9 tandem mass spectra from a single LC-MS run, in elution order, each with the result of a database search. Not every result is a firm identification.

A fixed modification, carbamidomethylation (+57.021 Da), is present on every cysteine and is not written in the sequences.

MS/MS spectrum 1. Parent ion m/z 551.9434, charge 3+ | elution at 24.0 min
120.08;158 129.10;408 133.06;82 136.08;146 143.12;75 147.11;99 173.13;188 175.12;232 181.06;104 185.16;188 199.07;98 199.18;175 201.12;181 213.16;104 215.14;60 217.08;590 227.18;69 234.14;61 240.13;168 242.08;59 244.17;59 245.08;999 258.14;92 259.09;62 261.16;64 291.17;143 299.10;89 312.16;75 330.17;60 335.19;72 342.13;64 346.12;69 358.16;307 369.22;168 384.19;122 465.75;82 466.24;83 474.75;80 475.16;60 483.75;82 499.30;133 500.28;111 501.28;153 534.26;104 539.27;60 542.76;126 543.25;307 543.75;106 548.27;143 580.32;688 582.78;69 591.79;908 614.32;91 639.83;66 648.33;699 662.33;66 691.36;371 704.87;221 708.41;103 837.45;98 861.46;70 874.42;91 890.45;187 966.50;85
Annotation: 175.12: y1, 369.22: y3, 580.32: y5, 708.41: y6, 837.45: y7, 966.50: y8, 483.75: y8++, 548.27: y9++, 591.79: y10++, 648.33: y11++, 704.87: y12++, 245.08: b2, 358.16: b3, 466.24: y4-NH3, 474.75: y8-H2O++, 539.27: y9-H2O++, 582.78: y10-H2O++, 217.08: a2, 330.17: a3, 173.13: int. LS-CO, 199.18: int. IL-CO, 201.12: int. LS, 227.18: int. IL, 240.13: int. EK-H2O, 258.14: int. EK, 259.09: int. EE, 346.12: int. SEE, 475.16: int. SEEE
Rank 1: DEILSEEEKPNPPR at M+1 - near certain

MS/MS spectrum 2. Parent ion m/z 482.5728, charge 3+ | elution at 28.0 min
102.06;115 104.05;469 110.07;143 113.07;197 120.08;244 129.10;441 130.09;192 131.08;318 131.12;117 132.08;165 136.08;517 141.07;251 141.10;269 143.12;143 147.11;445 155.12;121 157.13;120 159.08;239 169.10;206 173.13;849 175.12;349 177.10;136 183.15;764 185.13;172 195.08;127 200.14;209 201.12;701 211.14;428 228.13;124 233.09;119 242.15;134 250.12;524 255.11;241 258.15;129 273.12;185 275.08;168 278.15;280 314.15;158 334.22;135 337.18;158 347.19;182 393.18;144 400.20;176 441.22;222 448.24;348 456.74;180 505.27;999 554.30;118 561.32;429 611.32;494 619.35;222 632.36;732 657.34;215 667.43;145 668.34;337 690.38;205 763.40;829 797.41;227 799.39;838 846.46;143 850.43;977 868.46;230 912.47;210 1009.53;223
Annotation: 175.12: y1, 441.22: y3, 554.30: y4, 668.34: y5, 799.39: y6, 400.20: y6++, 912.47: y7, 456.74: y7++, 1009.53: y8, 505.27: y8++, 159.08: b2, 273.12: b3, 141.07: b2-H2O, 255.11: b3-H2O, 131.08: a2, 102.06: immonium E, 104.05: immonium M, 110.07: immonium H, 136.08: immonium Y
Rank 1: GTNYPIMNLHER at M+1 - near certain

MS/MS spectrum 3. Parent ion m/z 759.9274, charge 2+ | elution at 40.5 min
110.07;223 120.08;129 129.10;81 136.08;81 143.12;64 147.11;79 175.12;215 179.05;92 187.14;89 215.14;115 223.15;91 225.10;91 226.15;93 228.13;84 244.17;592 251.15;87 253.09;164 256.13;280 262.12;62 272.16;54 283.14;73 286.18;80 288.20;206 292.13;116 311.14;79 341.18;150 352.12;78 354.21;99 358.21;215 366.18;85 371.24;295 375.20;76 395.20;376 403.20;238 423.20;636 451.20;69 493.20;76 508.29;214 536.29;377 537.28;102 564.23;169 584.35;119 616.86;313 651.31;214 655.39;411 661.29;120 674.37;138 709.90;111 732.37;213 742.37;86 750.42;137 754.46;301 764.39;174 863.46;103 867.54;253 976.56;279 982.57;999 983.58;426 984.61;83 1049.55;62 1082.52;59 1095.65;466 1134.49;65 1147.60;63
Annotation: 175.12: y1, 371.24: y3, 584.35: y5, 655.39: y6, 754.46: y7, 867.54: y8, 982.57: y9, 1095.65: y10, 616.86: y11++, 674.37: y12++, 709.90: y13++, 423.20: b4, 536.29: b5, 651.31: b6, 764.39: b7, 863.46: b8, 1147.60: b11, 354.21: y3-NH3, 143.12: a2, 395.20: a4, 508.29: a5, 750.42: precursor-H2O++, 223.15: int. HI-CO, 225.10: int. DH-CO, 251.15: int. HI, 253.09: int. DH, 366.18: int. DHI, 110.07: immonium H
Rank 1: VADHIDLVANVPVR at M+1 - near certain

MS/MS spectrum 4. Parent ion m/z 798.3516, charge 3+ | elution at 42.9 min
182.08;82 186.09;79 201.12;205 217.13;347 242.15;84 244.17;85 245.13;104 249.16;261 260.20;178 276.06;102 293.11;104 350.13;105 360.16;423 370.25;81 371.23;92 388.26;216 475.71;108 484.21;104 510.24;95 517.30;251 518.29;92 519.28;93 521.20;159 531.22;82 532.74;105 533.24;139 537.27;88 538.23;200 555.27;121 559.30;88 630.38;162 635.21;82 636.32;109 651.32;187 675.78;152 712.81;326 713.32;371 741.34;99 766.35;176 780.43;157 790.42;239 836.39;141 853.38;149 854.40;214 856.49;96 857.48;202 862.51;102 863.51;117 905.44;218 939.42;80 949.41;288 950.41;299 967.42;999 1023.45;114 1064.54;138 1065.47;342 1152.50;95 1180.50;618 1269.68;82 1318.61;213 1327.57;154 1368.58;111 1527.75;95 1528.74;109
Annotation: 260.20: y2, 388.26: y3, 517.30: y4, 630.38: y5, 790.42: y6, 905.44: y7, 1065.47: y8, 533.24: y8++, 1180.50: y9, 1327.57: y10, 712.81: y11++, 186.09: b2, 538.23: b5, 651.32: b6, 766.35: b7, 853.38: b8, 967.42: b9, 484.21: b9++, 532.74: b10++, 370.25: y3-H2O, 371.23: y3-NH3, 949.41: b9-H2O, 950.41: b9-NH3, 475.71: b9-NH3++, 510.24: a5, 939.42: a9, 217.13: int. PF-CO, 242.15: int. QI, 245.13: int. PF, 276.06: int. DC, 360.16: int. PFD, 531.22: int. CLEQ, 635.21: int. PFDCD, 713.32: y11++ iso1
Rank 1: ANTNHIDSNPFDCDCLEQIK at M+2 - near certain

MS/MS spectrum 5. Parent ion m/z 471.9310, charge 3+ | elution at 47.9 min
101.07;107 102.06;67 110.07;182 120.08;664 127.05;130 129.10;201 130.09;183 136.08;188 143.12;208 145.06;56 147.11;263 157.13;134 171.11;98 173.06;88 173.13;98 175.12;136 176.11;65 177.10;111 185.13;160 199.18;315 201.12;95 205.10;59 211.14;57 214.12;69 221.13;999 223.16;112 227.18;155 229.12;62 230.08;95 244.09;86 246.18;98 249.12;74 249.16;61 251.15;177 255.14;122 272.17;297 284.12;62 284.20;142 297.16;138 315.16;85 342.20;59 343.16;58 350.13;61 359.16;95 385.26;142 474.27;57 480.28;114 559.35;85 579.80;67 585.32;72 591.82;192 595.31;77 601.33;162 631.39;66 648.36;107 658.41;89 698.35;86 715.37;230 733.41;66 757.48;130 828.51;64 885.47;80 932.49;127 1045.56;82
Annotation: 175.12: y1, 272.17: y2, 385.26: y3, 601.33: y5, 715.37: y6, 885.47: y8, 227.18: b2, 342.20: b3, 585.32: b6, 255.14: y2-NH3, 698.35: y6-NH3, 199.18: a2, 359.16: int. DSVG, 102.06: immonium E
Rank 1: ILDSVGINESLPR at M+1 - near certain

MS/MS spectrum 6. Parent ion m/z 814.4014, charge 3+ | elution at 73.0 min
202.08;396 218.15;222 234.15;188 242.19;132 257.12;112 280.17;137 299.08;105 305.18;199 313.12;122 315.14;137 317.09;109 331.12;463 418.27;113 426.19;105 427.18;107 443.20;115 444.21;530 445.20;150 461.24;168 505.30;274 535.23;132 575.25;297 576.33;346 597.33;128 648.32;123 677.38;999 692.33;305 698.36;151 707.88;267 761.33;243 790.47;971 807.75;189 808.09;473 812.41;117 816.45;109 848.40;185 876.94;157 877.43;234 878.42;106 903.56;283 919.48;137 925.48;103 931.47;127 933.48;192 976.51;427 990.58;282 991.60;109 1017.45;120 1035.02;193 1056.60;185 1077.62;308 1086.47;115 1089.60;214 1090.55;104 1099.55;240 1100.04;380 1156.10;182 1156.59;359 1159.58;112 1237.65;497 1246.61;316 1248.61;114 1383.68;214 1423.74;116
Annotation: 234.15: y2, 305.18: y3, 418.27: y4, 505.30: y5, 576.33: y6, 677.38: y7, 790.47: y8, 903.56: y9, 990.58: y10, 1077.62: y11, 1237.65: y12, 1423.74: y14, 933.48: y17++, 202.08: b2, 331.12: b3, 444.21: b4, 575.25: b5, 761.33: b6, 1017.45: b8, 313.12: b3-H2O, 427.18: b4-NH3, 1086.47: b9-H2O, 257.12: int. QQ, 443.20: int. WQQ
Rank 1: NSELMWQQSVCSSLITASLASK at M+1 - near certain

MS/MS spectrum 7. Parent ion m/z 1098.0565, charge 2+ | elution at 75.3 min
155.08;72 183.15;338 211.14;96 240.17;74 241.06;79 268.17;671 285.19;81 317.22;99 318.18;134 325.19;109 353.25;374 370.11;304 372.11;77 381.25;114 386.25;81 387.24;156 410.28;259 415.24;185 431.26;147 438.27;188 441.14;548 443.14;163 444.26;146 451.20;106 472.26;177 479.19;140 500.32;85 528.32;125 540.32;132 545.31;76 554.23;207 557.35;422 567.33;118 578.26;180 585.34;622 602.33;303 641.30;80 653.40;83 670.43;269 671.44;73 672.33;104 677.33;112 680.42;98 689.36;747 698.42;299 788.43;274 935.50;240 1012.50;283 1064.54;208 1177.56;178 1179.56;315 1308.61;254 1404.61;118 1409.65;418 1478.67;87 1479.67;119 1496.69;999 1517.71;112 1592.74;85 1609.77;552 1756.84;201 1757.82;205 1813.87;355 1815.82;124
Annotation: 317.22: y3, 431.26: y4, 545.31: y5, 602.33: y6, 689.36: y7, 788.43: y8, 935.50: y9, 1064.54: y10, 1179.56: y11, 1308.61: y12, 1409.65: y13, 1496.69: y14, 1609.77: y15, 1756.84: y16, 1813.87: y17, 1012.50: y19++, 268.17: b3, 381.25: b4, 438.27: b5, 585.34: b6, 698.42: b7, 672.33: y7-NH3, 1478.67: y14-H2O, 1479.67: y14-NH3, 1592.74: y15-NH3, 567.33: b6-H2O, 680.42: b7-H2O, 240.17: a3, 353.25: a4, 410.28: a5, 557.35: a6, 670.43: a7, 155.08: int. GP, 183.15: int. PL-CO, 211.14: int. PL, 318.18: int. LGF, 325.19: int. GPLG, 415.24: int. PLGF, 528.32: int. PLGFL
Rank 1: LGPLGFLSTEDEFVSGNNGIK at M+1 - near certain

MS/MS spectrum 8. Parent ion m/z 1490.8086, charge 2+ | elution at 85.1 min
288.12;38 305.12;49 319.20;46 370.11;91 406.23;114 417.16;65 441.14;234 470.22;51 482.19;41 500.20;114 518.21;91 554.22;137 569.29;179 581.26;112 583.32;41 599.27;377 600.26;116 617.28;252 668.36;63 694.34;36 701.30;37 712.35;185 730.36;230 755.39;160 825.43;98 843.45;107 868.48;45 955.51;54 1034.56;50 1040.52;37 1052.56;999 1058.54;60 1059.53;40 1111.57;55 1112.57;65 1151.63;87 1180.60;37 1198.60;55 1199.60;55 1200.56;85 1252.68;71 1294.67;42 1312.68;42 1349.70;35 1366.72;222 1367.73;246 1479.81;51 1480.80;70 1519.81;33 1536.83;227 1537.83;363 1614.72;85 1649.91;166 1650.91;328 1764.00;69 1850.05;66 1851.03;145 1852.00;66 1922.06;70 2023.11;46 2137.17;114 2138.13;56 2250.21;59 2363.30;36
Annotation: 319.20: y3, 406.23: y4, 569.29: y5, 668.36: y6, 755.39: y7, 868.48: y8, 955.51: y9, 1052.56: y10, 1151.63: y11, 1252.68: y12, 1367.73: y13, 1480.80: y14, 1537.83: y15, 1650.91: y16, 1764.00: y17, 1851.03: y18, 1922.06: y19, 2023.11: y20, 2137.17: y21, 2250.21: y22, 2363.30: y23, 288.12: b3, 417.16: b4, 518.21: b5, 617.28: b6, 730.36: b7, 843.45: b8, 1058.54: b10, 1034.56: y10-H2O, 1349.70: y13-H2O, 1519.81: y15-H2O, 500.20: b5-H2O, 599.27: b6-H2O, 712.35: b7-H2O, 825.43: b8-H2O, 1040.52: b10-H2O, 1111.57: b11-H2O, 1112.57: b11-NH3, 1198.60: b12-H2O, 1312.68: b13-NH3, 1199.60: b12-H2O iso1
Rank 1: SAEETVIINTASILGIN[+0.9840]TVPSLSVYSATK at M+1 - likely or SAEETVIINTASILGINTVPSLSVYSATK at M+2 - long shot

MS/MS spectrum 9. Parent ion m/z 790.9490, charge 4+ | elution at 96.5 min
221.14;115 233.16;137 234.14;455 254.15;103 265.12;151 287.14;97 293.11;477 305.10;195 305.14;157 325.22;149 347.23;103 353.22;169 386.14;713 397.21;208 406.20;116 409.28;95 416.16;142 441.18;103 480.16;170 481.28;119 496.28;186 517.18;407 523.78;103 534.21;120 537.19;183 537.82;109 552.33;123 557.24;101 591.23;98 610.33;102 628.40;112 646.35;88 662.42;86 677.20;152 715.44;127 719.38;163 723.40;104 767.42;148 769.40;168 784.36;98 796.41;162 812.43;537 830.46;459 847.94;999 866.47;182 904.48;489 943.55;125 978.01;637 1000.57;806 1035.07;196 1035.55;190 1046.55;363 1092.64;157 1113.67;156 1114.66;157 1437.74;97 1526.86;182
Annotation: 234.14: y2, 347.23: y3, 628.40: y6, 715.44: y7, 830.46: y8, 943.55: y9, 1000.57: y10, 293.11: b2, 406.20: b3, 265.12: a2
Rank 1: EYLPILGLESFSIAATNLLLGLDSPALISK at M+2 - very likely

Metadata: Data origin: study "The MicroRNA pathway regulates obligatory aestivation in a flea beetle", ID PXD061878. Derived from Psylliodes chrysocephalus. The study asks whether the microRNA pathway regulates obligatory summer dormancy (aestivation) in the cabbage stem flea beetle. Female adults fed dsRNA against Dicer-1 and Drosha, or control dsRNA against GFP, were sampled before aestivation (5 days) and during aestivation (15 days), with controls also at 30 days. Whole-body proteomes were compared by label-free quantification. Sample conditions: material: whole body, adult females (pool of 4). Proteins were cut into peptides with trypsin. Data were collected with HCD fragmentation on Q Exactive.